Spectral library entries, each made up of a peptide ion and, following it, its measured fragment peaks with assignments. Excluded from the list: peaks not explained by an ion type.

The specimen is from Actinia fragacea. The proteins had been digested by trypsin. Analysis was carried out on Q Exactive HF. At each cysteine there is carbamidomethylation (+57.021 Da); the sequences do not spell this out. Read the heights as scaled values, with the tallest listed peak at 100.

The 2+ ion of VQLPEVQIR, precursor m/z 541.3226
Mz=854.504 I=40 id=y7 / Mz=741.421 I=100 id=y6 / Mz=644.368 I=7 id=y5 / Mz=515.327 I=11 id=y4 / Mz=371.214 I=15 id=y6(2+) / Mz=357.175 I=8 id=internal EVQ / Mz=341.217 I=7 id=b3 / Mz=242.149 I=15 id=internal QL / Mz=229.117 I=22 id=internal EV / Mz=228.133 I=75 id=b2 /
Mz=214.154 I=6 id=internal QL-CO / Mz=211.107 I=18 id=b2-NH3 / Mz=201.122 I=15 id=internal EV-CO / Mz=200.138 I=6 id=a2 / Mz=175.118 I=12 id=y1 / Mz=102.055 I=9 id=imm E / Mz=101.071 I=9 id=imm Q
Estimated confidence: 0.99